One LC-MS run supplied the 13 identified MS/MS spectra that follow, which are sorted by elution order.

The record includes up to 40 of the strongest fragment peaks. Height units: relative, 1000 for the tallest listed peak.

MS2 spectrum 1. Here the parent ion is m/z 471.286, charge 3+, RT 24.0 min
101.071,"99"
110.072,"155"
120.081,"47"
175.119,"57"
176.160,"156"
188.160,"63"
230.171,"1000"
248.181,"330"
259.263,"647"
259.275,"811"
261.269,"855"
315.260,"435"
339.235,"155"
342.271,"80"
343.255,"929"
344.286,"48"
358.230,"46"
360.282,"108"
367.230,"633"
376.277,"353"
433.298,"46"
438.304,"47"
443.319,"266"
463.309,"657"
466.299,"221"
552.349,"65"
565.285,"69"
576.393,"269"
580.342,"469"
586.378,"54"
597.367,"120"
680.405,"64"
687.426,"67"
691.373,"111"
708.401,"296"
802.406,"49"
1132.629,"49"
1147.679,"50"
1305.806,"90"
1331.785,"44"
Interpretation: (+229.16)-HVNQQLSK(+229.16) (99%)
Elemental formula: C56[13C]8H108N16[15N]2O17
Calculated monoisotopic mass: 1410.8349 Da
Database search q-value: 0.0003
Source protein: Uncharacterized protein YkgA (ykgA, O34497)
Observed mass: 1410.836 Da
Fragment annotation:
101.071,"99" = imm. Q
110.072,"155" = imm. H
120.081,"47" = unknown
175.119,"57" = unknown
176.160,"156" = unknown
188.160,"63" = unknown
230.171,"1000" = whole tag
248.181,"330" = unknown
259.263,"647" = unknown
259.275,"811" = unknown
261.269,"855" = unknown
315.260,"435" = unknown
339.235,"155" = a1
342.271,"80" = unknown
343.255,"929" = unknown
344.286,"48" = unknown
358.230,"46" = unknown
360.282,"108" = unknown
367.230,"633" = b1
376.277,"353" = y1
433.298,"46" = unknown
438.304,"47" = a2
443.319,"266" = unknown
463.309,"657" = y2
466.299,"221" = b2
552.349,"65" = a3
565.285,"69" = unknown
576.393,"269" = y3
580.342,"469" = b3
586.378,"54" = unknown
597.367,"120" = unknown
680.405,"64" = a4
687.426,"67" = y4-NH3
691.373,"111" = b4-NH3
708.401,"296" = b4
802.406,"49" = unknown
1132.629,"49" = unknown
1147.679,"50" = unknown
1305.806,"90" = unknown
1331.785,"44" = unknown

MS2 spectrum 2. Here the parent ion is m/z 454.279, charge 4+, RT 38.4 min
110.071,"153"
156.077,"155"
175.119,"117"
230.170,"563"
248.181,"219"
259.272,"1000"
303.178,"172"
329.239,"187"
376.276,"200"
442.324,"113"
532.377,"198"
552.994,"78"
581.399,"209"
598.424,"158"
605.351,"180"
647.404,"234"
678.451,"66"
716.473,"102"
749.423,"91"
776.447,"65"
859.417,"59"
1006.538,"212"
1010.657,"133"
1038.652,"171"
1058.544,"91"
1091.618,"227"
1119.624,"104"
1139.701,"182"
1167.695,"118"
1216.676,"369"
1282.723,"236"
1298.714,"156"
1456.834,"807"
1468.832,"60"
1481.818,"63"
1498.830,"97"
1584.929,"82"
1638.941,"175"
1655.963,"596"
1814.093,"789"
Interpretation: (+229.16)-VIRPLTEEDRK(+229.16) (99%)
Elemental formula: C74[13C]8H142N20[15N]2O23
Calculated monoisotopic mass: 1813.0827 Da
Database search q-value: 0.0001
Source protein: Uncharacterized transferase YtoA (ytoA, O34696)
Observed mass: 1813.087 Da
Fragment annotation:
110.071,"153" = unknown
156.077,"155" = unknown
175.119,"117" = unknown
230.170,"563" = whole tag
248.181,"219" = unknown
259.272,"1000" = unknown
303.178,"172" = unknown
329.239,"187" = b1
376.276,"200" = y1
442.324,"113" = b2
532.377,"198" = y2
552.994,"78" = unknown
581.399,"209" = b3-NH3
598.424,"158" = b3
605.351,"180" = unknown
647.404,"234" = y3
678.451,"66" = b4-NH3
716.473,"102" = unknown
749.423,"91" = unknown
776.447,"65" = y4
859.417,"59" = unknown
1006.538,"212" = y6
1010.657,"133" = a7
1038.652,"171" = b7
1058.544,"91" = unknown
1091.618,"227" = unknown
1119.624,"104" = y7
1139.701,"182" = a8
1167.695,"118" = b8
1216.676,"369" = y8
1282.723,"236" = b9
1298.714,"156" = unknown
1456.834,"807" = unknown
1468.832,"60" = y10-NH3
1481.818,"63" = unknown
1498.830,"97" = unknown
1584.929,"82" = unknown
1638.941,"175" = unknown
1655.963,"596" = unknown
1814.093,"789" = prec

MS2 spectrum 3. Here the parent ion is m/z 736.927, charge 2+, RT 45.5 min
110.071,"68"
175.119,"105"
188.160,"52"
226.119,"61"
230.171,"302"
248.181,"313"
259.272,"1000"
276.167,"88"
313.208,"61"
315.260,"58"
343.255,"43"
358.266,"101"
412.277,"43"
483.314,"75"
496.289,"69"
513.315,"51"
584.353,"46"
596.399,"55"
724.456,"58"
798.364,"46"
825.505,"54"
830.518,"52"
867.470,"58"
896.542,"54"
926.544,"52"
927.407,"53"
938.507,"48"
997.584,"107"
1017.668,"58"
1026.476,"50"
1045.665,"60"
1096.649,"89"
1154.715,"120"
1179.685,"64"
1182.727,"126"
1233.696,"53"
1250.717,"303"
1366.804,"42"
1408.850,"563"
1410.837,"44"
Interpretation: (+229.16)-M(+15.99)VALQTAPQIR (90%)
Elemental formula: C61[13C]4H114N17[15N]O18S
Calculated monoisotopic mass: 1471.8384 Da
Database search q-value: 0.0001
Source protein: Uncharacterized protein YceH (yceH, O34833)
Observed mass: 1471.839 Da
Fragment annotation:
110.071,"68" = unknown
175.119,"105" = y1
188.160,"52" = unknown
226.119,"61" = unknown
230.171,"302" = whole tag
248.181,"313" = unknown
259.272,"1000" = unknown
276.167,"88" = unknown
313.208,"61" = unknown
315.260,"58" = unknown
343.255,"43" = unknown
358.266,"101" = unknown
412.277,"43" = b2-CH4SO
483.314,"75" = b3-CH4SO
496.289,"69" = y4-NH3
513.315,"51" = y4
584.353,"46" = y5
596.399,"55" = b4-CH4SO
724.456,"58" = b5-CH4SO
798.364,"46" = unknown
825.505,"54" = b6-CH4SO
830.518,"52" = unknown
867.470,"58" = unknown
896.542,"54" = b7-CH4SO
926.544,"52" = y8
927.407,"53" = unknown
938.507,"48" = unknown
997.584,"107" = y9
1017.668,"58" = unknown
1026.476,"50" = unknown
1045.665,"60" = unknown
1096.649,"89" = y10
1154.715,"120" = unknown
1179.685,"64" = unknown
1182.727,"126" = unknown
1233.696,"53" = unknown
1250.717,"303" = unknown
1366.804,"42" = unknown
1408.850,"563" = unknown
1410.837,"44" = unknown

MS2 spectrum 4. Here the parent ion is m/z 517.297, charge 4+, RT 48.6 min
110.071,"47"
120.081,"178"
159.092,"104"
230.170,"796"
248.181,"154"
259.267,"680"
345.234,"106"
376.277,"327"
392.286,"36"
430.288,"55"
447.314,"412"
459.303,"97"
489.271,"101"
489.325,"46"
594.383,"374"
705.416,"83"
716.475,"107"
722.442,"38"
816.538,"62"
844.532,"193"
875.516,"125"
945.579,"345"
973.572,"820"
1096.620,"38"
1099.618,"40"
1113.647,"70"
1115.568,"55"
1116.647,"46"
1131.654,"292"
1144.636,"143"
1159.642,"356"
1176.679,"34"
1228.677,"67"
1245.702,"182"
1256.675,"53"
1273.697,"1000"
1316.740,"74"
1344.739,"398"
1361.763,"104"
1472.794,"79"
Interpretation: (+229.16)-K(+229.16)EQEWNAQFAK(+229.16) (99%)
Elemental formula: C86[13C]12H151N20[15N]3O25
Calculated monoisotopic mass: 2065.1565 Da
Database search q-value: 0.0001
Source protein: Transketolase (tkt, P45694)
Observed mass: 2065.159 Da
Fragment annotation:
110.071,"47" = unknown
120.081,"178" = imm. F
159.092,"104" = imm. W
230.170,"796" = whole tag
248.181,"154" = unknown
259.267,"680" = unknown
345.234,"106" = unknown
376.277,"327" = y1
392.286,"36" = unknown
430.288,"55" = y2-NH3
447.314,"412" = y2
459.303,"97" = unknown
489.271,"101" = unknown
489.325,"46" = unknown
594.383,"374" = y3
705.416,"83" = y4-NH3
716.475,"107" = b2
722.442,"38" = y4
816.538,"62" = a3
844.532,"193" = b3
875.516,"125" = unknown
945.579,"345" = a4
973.572,"820" = b4
1096.620,"38" = unknown
1099.618,"40" = unknown
1113.647,"70" = unknown
1115.568,"55" = unknown
1116.647,"46" = unknown
1131.654,"292" = unknown
1144.636,"143" = unknown
1159.642,"356" = unknown
1176.679,"34" = unknown
1228.677,"67" = unknown
1245.702,"182" = a6
1256.675,"53" = b6-NH3
1273.697,"1000" = b6
1316.740,"74" = a7
1344.739,"398" = b7
1361.763,"104" = unknown
1472.794,"79" = b8

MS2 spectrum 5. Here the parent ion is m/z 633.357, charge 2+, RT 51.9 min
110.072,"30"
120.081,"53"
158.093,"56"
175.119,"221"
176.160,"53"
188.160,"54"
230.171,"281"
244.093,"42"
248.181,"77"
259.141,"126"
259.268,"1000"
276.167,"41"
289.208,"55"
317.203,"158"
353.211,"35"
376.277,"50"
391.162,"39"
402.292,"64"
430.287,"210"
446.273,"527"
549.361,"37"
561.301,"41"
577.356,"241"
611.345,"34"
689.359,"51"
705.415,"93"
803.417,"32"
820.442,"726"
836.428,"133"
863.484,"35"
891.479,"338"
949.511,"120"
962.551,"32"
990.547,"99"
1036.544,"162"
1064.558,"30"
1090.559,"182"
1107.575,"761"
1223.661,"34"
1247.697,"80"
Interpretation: (+229.16)-SLFQDAVTR (99%)
Elemental formula: C53[13C]4H93N14[15N]O17
Calculated monoisotopic mass: 1264.6978 Da
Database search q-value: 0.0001
Source protein: Asparagine synthetase [glutamine-hydrolyzing] 3 (asnO, O05272)
Observed mass: 1264.699 Da
Fragment annotation:
110.072,"30" = unknown
120.081,"53" = imm. F
158.093,"56" = y1-NH3
175.119,"221" = y1
176.160,"53" = unknown
188.160,"54" = unknown
230.171,"281" = whole tag
244.093,"42" = internal QD
248.181,"77" = unknown
259.141,"126" = y2-NH3
259.268,"1000" = unknown
276.167,"41" = y2
289.208,"55" = a1
317.203,"158" = b1
353.211,"35" = unknown
376.277,"50" = unknown
391.162,"39" = internal FQD
402.292,"64" = a2
430.287,"210" = b2
446.273,"527" = y4
549.361,"37" = a3
561.301,"41" = y5
577.356,"241" = b3
611.345,"34" = unknown
689.359,"51" = y6
705.415,"93" = b4
803.417,"32" = b5-NH3
820.442,"726" = b5
836.428,"133" = y7
863.484,"35" = a6
891.479,"338" = b6
949.511,"120" = y8
962.551,"32" = a7
990.547,"99" = b7
1036.544,"162" = unknown
1064.558,"30" = unknown
1090.559,"182" = unknown
1107.575,"761" = unknown
1223.661,"34" = unknown
1247.697,"80" = unknown

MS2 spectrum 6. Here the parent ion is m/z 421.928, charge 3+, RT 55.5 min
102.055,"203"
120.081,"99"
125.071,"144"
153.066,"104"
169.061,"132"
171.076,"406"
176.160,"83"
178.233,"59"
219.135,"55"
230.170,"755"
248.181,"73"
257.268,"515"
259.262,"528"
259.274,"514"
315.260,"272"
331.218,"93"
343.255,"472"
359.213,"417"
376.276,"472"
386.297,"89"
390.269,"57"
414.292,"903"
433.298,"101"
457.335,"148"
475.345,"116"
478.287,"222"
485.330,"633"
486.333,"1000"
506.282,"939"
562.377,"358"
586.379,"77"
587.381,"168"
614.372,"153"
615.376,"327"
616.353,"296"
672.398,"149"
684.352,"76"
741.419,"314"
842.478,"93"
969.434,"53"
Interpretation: (+229.16)-EFPVSVK(+229.16) (99%)
Elemental formula: C54[13C]8H100N10[15N]2O15
Calculated monoisotopic mass: 1262.7640 Da
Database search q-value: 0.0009
Source protein: Putative rRNA methyltransferase YqxC (yqxC, P19672)
Observed mass: 1262.762 Da
Fragment annotation:
102.055,"203" = imm. E
120.081,"99" = imm. F
125.071,"144" = unknown
153.066,"104" = unknown
169.061,"132" = unknown
171.076,"406" = unknown
176.160,"83" = unknown
178.233,"59" = unknown
219.135,"55" = unknown
230.170,"755" = whole tag
248.181,"73" = unknown
257.268,"515" = unknown
259.262,"528" = unknown
259.274,"514" = unknown
315.260,"272" = unknown
331.218,"93" = a1
343.255,"472" = unknown
359.213,"417" = b1
376.276,"472" = y1
386.297,"89" = unknown
390.269,"57" = unknown
414.292,"903" = unknown
433.298,"101" = unknown
457.335,"148" = y2-H2O
475.345,"116" = y2
478.287,"222" = a2
485.330,"633" = unknown
486.333,"1000" = unknown
506.282,"939" = b2
562.377,"358" = y3
586.379,"77" = unknown
587.381,"168" = unknown
614.372,"153" = unknown
615.376,"327" = unknown
616.353,"296" = unknown
672.398,"149" = unknown
684.352,"76" = unknown
741.419,"314" = unknown
842.478,"93" = unknown
969.434,"53" = unknown

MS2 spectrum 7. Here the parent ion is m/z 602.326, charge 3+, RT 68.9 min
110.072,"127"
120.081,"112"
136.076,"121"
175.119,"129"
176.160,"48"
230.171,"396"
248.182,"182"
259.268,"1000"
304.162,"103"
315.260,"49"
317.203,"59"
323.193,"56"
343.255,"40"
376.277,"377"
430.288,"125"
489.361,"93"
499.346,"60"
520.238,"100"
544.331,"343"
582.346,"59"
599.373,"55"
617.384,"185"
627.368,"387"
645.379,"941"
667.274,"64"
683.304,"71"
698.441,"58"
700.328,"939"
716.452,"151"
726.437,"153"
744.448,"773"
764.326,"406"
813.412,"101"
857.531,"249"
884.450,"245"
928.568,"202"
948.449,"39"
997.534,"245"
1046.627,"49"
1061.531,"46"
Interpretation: (+229.16)-SLNTVLALPM(+15.99)SEER (99%)
Elemental formula: C74[13C]4H134N19[15N]O26S
Calculated monoisotopic mass: 1803.9603 Da
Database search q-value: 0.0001
Source protein: Phenylalanine--tRNA ligase beta subunit (pheT, P17922)
Observed mass: 1803.956 Da
Fragment annotation:
110.072,"127" = unknown
120.081,"112" = unknown
136.076,"121" = unknown
175.119,"129" = y1
176.160,"48" = unknown
230.171,"396" = whole tag
248.182,"182" = unknown
259.268,"1000" = unknown
304.162,"103" = y2
315.260,"49" = unknown
317.203,"59" = b1
323.193,"56" = unknown
343.255,"40" = unknown
376.277,"377" = unknown
430.288,"125" = b2
489.361,"93" = unknown
499.346,"60" = unknown
520.238,"100" = y4
544.331,"343" = b3
582.346,"59" = unknown
599.373,"55" = unknown
617.384,"185" = a4
627.368,"387" = b4-H2O
645.379,"941" = b4
667.274,"64" = y5
683.304,"71" = unknown
698.441,"58" = unknown
700.328,"939" = y6-CH4SO
716.452,"151" = a5
726.437,"153" = b5-H2O
744.448,"773" = b5
764.326,"406" = y6
813.412,"101" = y7-CH4SO
857.531,"249" = b6
884.450,"245" = y8-CH4SO
928.568,"202" = b7
948.449,"39" = y8
997.534,"245" = y9-CH4SO
1046.627,"49" = unknown
1061.531,"46" = y9

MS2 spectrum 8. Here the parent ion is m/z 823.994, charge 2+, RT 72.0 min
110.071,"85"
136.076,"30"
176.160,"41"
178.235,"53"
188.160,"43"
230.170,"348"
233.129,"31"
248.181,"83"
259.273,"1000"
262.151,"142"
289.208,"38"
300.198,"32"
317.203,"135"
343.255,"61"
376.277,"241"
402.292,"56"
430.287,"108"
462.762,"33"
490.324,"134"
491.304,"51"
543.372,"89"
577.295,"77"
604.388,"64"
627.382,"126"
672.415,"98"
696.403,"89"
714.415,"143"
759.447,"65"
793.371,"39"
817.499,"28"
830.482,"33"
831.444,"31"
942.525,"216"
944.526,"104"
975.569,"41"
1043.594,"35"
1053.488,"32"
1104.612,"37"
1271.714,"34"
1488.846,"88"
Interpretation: (+229.16)-SLLESANVLDK(+229.16) (99%)
Elemental formula: C67[13C]8H129N15[15N]2O23
Calculated monoisotopic mass: 1645.9656 Da
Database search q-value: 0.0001
Source protein: Dihydrolipoyl dehydrogenase (acoL, O34324)
Observed mass: 1645.973 Da
Fragment annotation:
110.071,"85" = unknown
136.076,"30" = unknown
176.160,"41" = unknown
178.235,"53" = unknown
188.160,"43" = unknown
230.170,"348" = whole tag
233.129,"31" = unknown
248.181,"83" = unknown
259.273,"1000" = unknown
262.151,"142" = unknown
289.208,"38" = a1
300.198,"32" = unknown
317.203,"135" = b1
343.255,"61" = unknown
376.277,"241" = y1
402.292,"56" = a2
430.287,"108" = b2
462.762,"33" = unknown
490.324,"134" = unknown
491.304,"51" = y2
543.372,"89" = b3
577.295,"77" = unknown
604.388,"64" = y3
627.382,"126" = unknown
672.415,"98" = b4
696.403,"89" = unknown
714.415,"143" = unknown
759.447,"65" = b5
793.371,"39" = unknown
817.499,"28" = y5
830.482,"33" = b6
831.444,"31" = unknown
942.525,"216" = unknown
944.526,"104" = b7
975.569,"41" = y7
1043.594,"35" = b8
1053.488,"32" = unknown
1104.612,"37" = y8
1271.714,"34" = b10
1488.846,"88" = unknown

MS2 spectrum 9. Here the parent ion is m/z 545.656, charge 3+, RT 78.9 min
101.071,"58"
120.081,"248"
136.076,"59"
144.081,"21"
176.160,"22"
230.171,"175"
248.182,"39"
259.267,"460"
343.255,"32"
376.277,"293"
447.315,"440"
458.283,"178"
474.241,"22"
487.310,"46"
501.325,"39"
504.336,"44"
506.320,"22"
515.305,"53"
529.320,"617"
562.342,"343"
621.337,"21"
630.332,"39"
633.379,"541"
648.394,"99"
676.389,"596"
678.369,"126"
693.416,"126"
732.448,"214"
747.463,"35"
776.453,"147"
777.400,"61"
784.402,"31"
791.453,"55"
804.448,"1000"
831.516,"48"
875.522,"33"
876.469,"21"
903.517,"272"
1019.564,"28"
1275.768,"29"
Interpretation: (+229.16)-LDAFQVVADAK(+229.16) (99%)
Elemental formula: C69[13C]8H125N15[15N]2O21
Calculated monoisotopic mass: 1633.9445 Da
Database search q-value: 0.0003
Source protein: 3D-(3,5/4)-trihydroxycyclohexane-1,2-dione hydrolase (iolD, P42415)
Observed mass: 1633.946 Da
Fragment annotation:
101.071,"58" = imm. Q
120.081,"248" = imm. F
136.076,"59" = unknown
144.081,"21" = unknown
176.160,"22" = unknown
230.171,"175" = whole tag
248.182,"39" = unknown
259.267,"460" = unknown
343.255,"32" = b1
376.277,"293" = y1
447.315,"440" = y2
458.283,"178" = b2
474.241,"22" = unknown
487.310,"46" = unknown
501.325,"39" = a3
504.336,"44" = unknown
506.320,"22" = unknown
515.305,"53" = unknown
529.320,"617" = b3
562.342,"343" = y3
621.337,"21" = unknown
630.332,"39" = unknown
633.379,"541" = y4
648.394,"99" = a4
676.389,"596" = b4
678.369,"126" = unknown
693.416,"126" = unknown
732.448,"214" = y5
747.463,"35" = unknown
776.453,"147" = a5
777.400,"61" = unknown
784.402,"31" = unknown
791.453,"55" = unknown
804.448,"1000" = b5
831.516,"48" = y6
875.522,"33" = a6
876.469,"21" = unknown
903.517,"272" = b6
1019.564,"28" = unknown
1275.768,"29" = unknown

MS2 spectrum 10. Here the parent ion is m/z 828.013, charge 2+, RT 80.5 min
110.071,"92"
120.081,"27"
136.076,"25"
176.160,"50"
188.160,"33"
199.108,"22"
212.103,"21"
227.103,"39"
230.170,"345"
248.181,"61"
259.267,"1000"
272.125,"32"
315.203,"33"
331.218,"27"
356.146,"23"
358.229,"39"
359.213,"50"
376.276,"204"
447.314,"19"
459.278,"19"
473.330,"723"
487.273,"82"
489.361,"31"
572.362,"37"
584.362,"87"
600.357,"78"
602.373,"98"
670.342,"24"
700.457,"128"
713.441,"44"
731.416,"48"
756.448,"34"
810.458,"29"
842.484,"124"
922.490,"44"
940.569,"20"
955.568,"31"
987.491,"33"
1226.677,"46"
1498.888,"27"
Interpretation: (+229.16)-EQLLELPNIK(+229.16) (99%)
Elemental formula: C70[13C]8H133N15[15N]2O21
Calculated monoisotopic mass: 1654.0071 Da
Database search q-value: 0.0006
Source protein: DNA polymerase/3'-5' exonuclease PolX (polX, P94544)
Observed mass: 1654.011 Da
Fragment annotation:
110.071,"92" = unknown
120.081,"27" = unknown
136.076,"25" = unknown
176.160,"50" = unknown
188.160,"33" = unknown
199.108,"22" = unknown
212.103,"21" = unknown
227.103,"39" = unknown
230.170,"345" = whole tag
248.181,"61" = unknown
259.267,"1000" = unknown
272.125,"32" = unknown
315.203,"33" = unknown
331.218,"27" = a1
356.146,"23" = unknown
358.229,"39" = unknown
359.213,"50" = b1
376.276,"204" = y1
447.314,"19" = unknown
459.278,"19" = a2
473.330,"723" = unknown
487.273,"82" = b2
489.361,"31" = y2
572.362,"37" = a3
584.362,"87" = unknown
600.357,"78" = b3
602.373,"98" = unknown
670.342,"24" = unknown
700.457,"128" = y4
713.441,"44" = b4
731.416,"48" = unknown
756.448,"34" = unknown
810.458,"29" = unknown
842.484,"124" = b5
922.490,"44" = unknown
940.569,"20" = unknown
955.568,"31" = b6
987.491,"33" = unknown
1226.677,"46" = unknown
1498.888,"27" = unknown

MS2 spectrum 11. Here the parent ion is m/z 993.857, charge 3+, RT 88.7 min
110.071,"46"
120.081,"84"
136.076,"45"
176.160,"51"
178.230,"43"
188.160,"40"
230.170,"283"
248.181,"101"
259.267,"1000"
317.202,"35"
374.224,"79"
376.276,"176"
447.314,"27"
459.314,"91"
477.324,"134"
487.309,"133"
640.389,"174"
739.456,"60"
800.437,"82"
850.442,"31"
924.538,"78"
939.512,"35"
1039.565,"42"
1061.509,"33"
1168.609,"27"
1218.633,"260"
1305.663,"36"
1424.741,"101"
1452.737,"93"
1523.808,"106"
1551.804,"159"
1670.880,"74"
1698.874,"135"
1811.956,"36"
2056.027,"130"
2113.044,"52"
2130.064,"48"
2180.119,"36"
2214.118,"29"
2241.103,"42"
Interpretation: (+229.16)-SGLPTDRFDSFVFIEDGQVYTK(+229.16) (99%)
Elemental formula: C131[13C]8H209N29[15N]2O41
Calculated monoisotopic mass: 2978.5431 Da
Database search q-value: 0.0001
Source protein: Uncharacterized protein YuxK (yuxK, P40761)
Observed mass: 2978.549 Da
Fragment annotation:
110.071,"46" = unknown
120.081,"84" = imm. F
136.076,"45" = imm. Y
176.160,"51" = unknown
178.230,"43" = unknown
188.160,"40" = unknown
230.170,"283" = whole tag
248.181,"101" = unknown
259.267,"1000" = unknown
317.202,"35" = b1
374.224,"79" = b2
376.276,"176" = y1
447.314,"27" = unknown
459.314,"91" = a3
477.324,"134" = y2
487.309,"133" = b3
640.389,"174" = y3
739.456,"60" = y4
800.437,"82" = b6
850.442,"31" = unknown
924.538,"78" = y6
939.512,"35" = b7-NH3
1039.565,"42" = y7
1061.509,"33" = unknown
1168.609,"27" = y8
1218.633,"260" = b9
1305.663,"36" = b10
1424.741,"101" = a11
1452.737,"93" = b11
1523.808,"106" = a12
1551.804,"159" = b12
1670.880,"74" = a13
1698.874,"135" = b13
1811.956,"36" = b14
2056.027,"130" = b16
2113.044,"52" = b17
2130.064,"48" = unknown
2180.119,"36" = y16
2214.118,"29" = unknown
2241.103,"42" = b18

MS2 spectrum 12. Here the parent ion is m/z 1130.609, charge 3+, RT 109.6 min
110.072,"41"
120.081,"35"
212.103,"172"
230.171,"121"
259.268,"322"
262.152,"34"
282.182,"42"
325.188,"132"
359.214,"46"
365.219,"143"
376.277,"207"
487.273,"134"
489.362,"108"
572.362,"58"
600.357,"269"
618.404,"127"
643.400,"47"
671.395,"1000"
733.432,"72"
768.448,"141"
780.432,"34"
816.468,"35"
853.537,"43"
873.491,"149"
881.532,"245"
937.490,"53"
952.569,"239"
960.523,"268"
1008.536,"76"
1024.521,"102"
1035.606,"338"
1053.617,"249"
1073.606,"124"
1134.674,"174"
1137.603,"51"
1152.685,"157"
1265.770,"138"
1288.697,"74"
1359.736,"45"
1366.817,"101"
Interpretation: (+229.16)-EQLAPLATVITPNLFEASQLSGM(+15.99)DELK(+229.16) (99%)
Elemental formula: C145[13C]8H251N33[15N]2O48S
Calculated monoisotopic mass: 3388.8206 Da
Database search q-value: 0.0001
Source protein: Pyridoxine kinase (pdxK, P39610)
Observed mass: 3388.805 Da
Fragment annotation:
110.072,"41" = unknown
120.081,"35" = imm. F
212.103,"172" = internal PN
230.171,"121" = whole tag
259.268,"322" = unknown
262.152,"34" = unknown
282.182,"42" = internal LAP
325.188,"132" = internal PNL
359.214,"46" = b1
365.219,"143" = unknown
376.277,"207" = y1
487.273,"134" = b2
489.362,"108" = y2
572.362,"58" = a3
600.357,"269" = b3
618.404,"127" = y3
643.400,"47" = a4
671.395,"1000" = b4
733.432,"72" = y4
768.448,"141" = b5
780.432,"34" = unknown
816.468,"35" = y5-CH4SO
853.537,"43" = a6
873.491,"149" = y6-CH4SO
881.532,"245" = b6
937.490,"53" = y6
952.569,"239" = b7
960.523,"268" = y7-CH4SO
1008.536,"76" = unknown
1024.521,"102" = y7
1035.606,"338" = b8-H2O
1053.617,"249" = b8
1073.606,"124" = y8-CH4SO
1134.674,"174" = b9-H2O
1137.603,"51" = y8
1152.685,"157" = b9
1265.770,"138" = b10
1288.697,"74" = y10-CH4SO
1359.736,"45" = y11-CH4SO
1366.817,"101" = b11

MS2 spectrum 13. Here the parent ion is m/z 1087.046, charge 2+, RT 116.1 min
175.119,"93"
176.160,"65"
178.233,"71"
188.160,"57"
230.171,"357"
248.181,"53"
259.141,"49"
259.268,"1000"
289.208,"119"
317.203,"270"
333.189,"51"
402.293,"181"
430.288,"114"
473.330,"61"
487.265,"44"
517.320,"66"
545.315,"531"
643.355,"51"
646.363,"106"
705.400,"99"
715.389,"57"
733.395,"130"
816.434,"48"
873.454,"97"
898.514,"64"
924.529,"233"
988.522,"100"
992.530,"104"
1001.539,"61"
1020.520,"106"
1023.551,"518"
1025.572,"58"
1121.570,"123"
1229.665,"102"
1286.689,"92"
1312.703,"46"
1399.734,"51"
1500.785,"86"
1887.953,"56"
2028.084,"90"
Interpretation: (+229.16)-SIDTSM(+15.99)GFTPLAGVAM(+15.99)GTR (90%)
Elemental formula: C89[13C]4H154N23[15N]O31S2
Calculated monoisotopic mass: 2172.0758 Da
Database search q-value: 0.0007
Source protein: Acetate kinase (ackA, P37877)
Observed mass: 2172.077 Da
Fragment annotation:
175.119,"93" = y1
176.160,"65" = unknown
178.233,"71" = unknown
188.160,"57" = unknown
230.171,"357" = whole tag
248.181,"53" = unknown
259.141,"49" = y2-NH3
259.268,"1000" = unknown
289.208,"119" = a1
317.203,"270" = b1
333.189,"51" = y3
402.293,"181" = a2
430.288,"114" = b2
473.330,"61" = unknown
487.265,"44" = y5-CH4SO
517.320,"66" = a3
545.315,"531" = b3
643.355,"51" = y7-CH4SO
646.363,"106" = b4
705.400,"99" = a5
715.389,"57" = b5-H2O
733.395,"130" = b5
816.434,"48" = b6-CH4SO
873.454,"97" = b7-CH4SO
898.514,"64" = unknown
924.529,"233" = y10-CH4SO
988.522,"100" = y10
992.530,"104" = unknown
1001.539,"61" = unknown
1020.520,"106" = b8-CH4SO
1023.551,"518" = unknown
1025.572,"58" = y11-CH4SO
1121.570,"123" = b9-CH4SO
1229.665,"102" = y13-CH4SO
1286.689,"92" = unknown
1312.703,"46" = unknown
1399.734,"51" = unknown
1500.785,"86" = unknown
1887.953,"56" = unknown
2028.084,"90" = unknown

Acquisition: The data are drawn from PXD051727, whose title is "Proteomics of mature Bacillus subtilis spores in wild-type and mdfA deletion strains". Organism of origin: Bacillus subtilis PY79. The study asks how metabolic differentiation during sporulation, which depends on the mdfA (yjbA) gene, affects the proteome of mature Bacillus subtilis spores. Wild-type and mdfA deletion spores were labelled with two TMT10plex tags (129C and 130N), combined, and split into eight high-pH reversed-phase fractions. Conditions of this sample: strain: PY79; material: mature spores; extract: high pH reversed-phase peptide fraction; fraction: 5. Cleaved with trypsin. For these measurements the instrument was Orbitrap Fusion.